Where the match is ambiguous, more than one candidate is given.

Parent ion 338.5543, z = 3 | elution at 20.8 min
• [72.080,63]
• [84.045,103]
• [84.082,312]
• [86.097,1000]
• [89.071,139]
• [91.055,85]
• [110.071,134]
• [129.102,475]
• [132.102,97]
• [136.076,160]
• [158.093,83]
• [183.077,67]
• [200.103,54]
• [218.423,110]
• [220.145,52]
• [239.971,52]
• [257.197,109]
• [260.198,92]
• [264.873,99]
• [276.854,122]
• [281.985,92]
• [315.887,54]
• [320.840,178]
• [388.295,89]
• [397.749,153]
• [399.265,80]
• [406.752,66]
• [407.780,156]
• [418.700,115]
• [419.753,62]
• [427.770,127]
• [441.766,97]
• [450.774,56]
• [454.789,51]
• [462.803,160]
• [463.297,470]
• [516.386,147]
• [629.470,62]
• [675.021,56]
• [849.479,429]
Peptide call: AQNAIKKKL, moderate, 70%; alternatively AQNAIKKKI, very low, 30%
These differ only by I and L, which have the same mass.
Neutral mass: 1012.641 Da
Peak identities for the first candidate: imm(L/I) = 86.097, y8-NH3++ = 463.297, imm(K-NH3) = 84.082, y7++ = 407.780, y4 = 516.386, imm(Q-NH3) = 84.045, y1 = 132.102, y2 = 260.198, y3 = 388.295, y7-NH3++ = 399.265, b2-NH3 = 183.077, y5 = 629.470, b2 = 200.103

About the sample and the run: The sample derives from Homo sapiens. Sample conditions: extract: MHC class I immunoprecipitated peptides. The peptides were not produced by a protease digestion step. The mass spectrometer was orbitrap.